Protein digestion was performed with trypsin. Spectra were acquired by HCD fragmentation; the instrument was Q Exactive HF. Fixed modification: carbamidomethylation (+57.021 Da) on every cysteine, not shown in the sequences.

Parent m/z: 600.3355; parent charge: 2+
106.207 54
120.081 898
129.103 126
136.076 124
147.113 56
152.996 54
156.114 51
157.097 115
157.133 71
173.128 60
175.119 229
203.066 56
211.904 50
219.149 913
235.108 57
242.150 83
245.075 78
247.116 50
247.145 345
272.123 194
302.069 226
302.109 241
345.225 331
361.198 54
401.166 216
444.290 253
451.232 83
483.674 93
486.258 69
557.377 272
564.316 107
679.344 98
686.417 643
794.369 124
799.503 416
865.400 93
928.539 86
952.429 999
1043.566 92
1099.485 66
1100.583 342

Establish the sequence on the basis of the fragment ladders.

The precursor at m/z 600.3355 with charge 2+ has a neutral mass of 1198.656 Da.

For the y series, read from the C-terminus and start from water plus a proton (19.018):
y1 175.119: +156.101 = R
y3 345.225: +170.106 = perhaps A + V, or G + L/I (order unknown)
y4 444.290: +99.065 = V
y5 557.377: +113.087 = L/I
y6 686.417: +129.040 = E
y7 799.503: +113.086 = L/I
y8 928.539: +129.036 = E
y9 1043.566: +115.027 = D
y10 1100.583: +57.017 = G
The whole peptide (MH+) lies 99.08 above the last y ion, matching V

For the b series, read from the N-terminus and start from a proton (1.007):
b? 157.097: +156.090 = perhaps R, or G + V (order unknown)
b? 272.123: +115.026 = D
b? 401.166: +129.043 = E

Result: VGDELELV<170.106>R, incomplete where a mass is shown. Each L may be isoleucine.

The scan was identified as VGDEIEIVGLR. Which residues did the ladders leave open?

GL weighs 170.106, for the gap of 170.106.
Total: 1198.656 Da calculated, 1198.656 Da from the precursor.

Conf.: 0.99
Ion assignments: 129.103 -> a2+; 157.097 -> b2+; 175.119 -> y1+; 272.123 -> b3+; 345.225 -> y3+; 401.166 -> b4+; 444.290 -> y4+; 557.377 -> y5+; 686.417 -> y6+; 799.503 -> y7+; 928.539 -> y8+; 1043.566 -> y9+; 1100.583 -> y10+
Probable co-eluting peptide: VFSADDIFER/2 at m/z 599.79, with 247.145 -> b2+; 451.232 -> y3+; 564.316 -> y4+; 794.369 -> y6+; 865.400 -> y7+; 952.429 -> y8+